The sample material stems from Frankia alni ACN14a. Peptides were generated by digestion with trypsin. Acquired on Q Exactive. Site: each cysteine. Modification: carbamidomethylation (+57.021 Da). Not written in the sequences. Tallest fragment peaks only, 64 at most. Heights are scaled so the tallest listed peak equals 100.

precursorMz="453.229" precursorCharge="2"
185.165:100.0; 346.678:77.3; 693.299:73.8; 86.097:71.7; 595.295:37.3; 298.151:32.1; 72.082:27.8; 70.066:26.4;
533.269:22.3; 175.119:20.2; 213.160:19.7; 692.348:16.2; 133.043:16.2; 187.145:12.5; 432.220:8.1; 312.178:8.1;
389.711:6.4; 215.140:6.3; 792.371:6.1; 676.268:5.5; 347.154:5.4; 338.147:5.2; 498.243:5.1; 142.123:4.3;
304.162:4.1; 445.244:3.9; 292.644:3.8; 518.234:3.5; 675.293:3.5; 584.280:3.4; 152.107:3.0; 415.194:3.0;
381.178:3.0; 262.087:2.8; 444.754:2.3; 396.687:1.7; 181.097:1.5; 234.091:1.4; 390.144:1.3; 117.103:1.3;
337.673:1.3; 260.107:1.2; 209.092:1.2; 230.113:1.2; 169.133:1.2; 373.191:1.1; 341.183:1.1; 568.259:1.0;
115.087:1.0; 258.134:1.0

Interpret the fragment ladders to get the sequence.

A precursor at m/z 453.229 with charge 2+ means a neutral mass of 904.443 Da.

For the y series, read from the C-terminus and start from water plus a proton (19.018):
y1 175.119: +156.101 = R
y2 304.162: +129.043 = E
y3 432.220: +128.058 = Q
y4 533.269: +101.049 = T
y5 693.299: +160.030 = C(+57.02)
y6 792.371: +99.072 = V
Gap between the last y ion and the whole peptide (MH+): 113.08 = L/I

The b series goes from the N-terminus, and its starting value is a proton (1.007):
b2 213.160: +212.153 = maybe L/I + V; order not shown
b3 373.191: +160.031 = C(+57.02)

The matching peptide is LVCTQER; 904.444 Da is its calculated mass. These steps cannot tell L from I.

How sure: confident, 99%
Fragment matches:
72.08: imm V
86.10: imm L/I
133.04: imm C(cam)
175.12: y1
185.17: a2
213.16: b2
230.11: internal TQ
234.09: internal CT-CO
258.13: y4-H2O^2+
260.11: internal VC
262.09: internal CT
304.16: y2
338.15: y5-H2O^2+
347.15: y5^2+
373.19: b3
390.14: internal CTQ
396.69: y6^2+
415.19: y3-NH3
432.22: y3
533.27: y4
675.29: y5-H2O
676.27: y5-NH3
693.30: y5
792.37: y6